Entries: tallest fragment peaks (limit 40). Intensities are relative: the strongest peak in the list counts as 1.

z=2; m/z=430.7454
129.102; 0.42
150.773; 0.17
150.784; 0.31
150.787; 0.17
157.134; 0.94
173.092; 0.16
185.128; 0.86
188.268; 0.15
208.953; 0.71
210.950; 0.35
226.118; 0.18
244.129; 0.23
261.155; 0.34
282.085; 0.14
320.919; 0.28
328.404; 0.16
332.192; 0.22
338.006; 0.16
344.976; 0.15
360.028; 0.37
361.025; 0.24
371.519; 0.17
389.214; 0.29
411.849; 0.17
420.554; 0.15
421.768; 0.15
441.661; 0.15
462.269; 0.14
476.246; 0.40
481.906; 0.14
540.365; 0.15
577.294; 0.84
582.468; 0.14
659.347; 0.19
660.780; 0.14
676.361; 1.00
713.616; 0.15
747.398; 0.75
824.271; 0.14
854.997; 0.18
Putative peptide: IAVTSGANK [almost certain]
Chemical formula: C36H65N11O13 | Monoisotopic mass: 859.4763 Da | Precursor error: -0.1 ppm | Intensity explained: 52% | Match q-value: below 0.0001 | Protein: Coatomer subunit delta (CHLRE_02g089100v5, A8I901) | Location: 315-323 | Taxon: Chlamydomonas reinhardtii | Neutral mass: 859.476 Da | Residues the ladder does not order: N8-K9
Peak annotations: y_1-H2O = 129.10, a_2 = 157.13, b_2 = 185.13, y_2-NH3 = 244.13, y_2 = 261.16, y_3 = 332.19, y_4 = 389.21, y_5 = 476.25, y_6 = 577.29, y_7 = 676.36, y_8 = 747.40

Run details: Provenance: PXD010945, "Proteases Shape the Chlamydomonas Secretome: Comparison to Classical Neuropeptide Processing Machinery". Species sampled: Chlamydomonas reinhardtii. The sample: material: soluble secretome of mating gametes; extract: SDS-PAGE gel slice, tryptic digest. The proteins had been digested by trypsin. The data come from Orbitrap Fusion.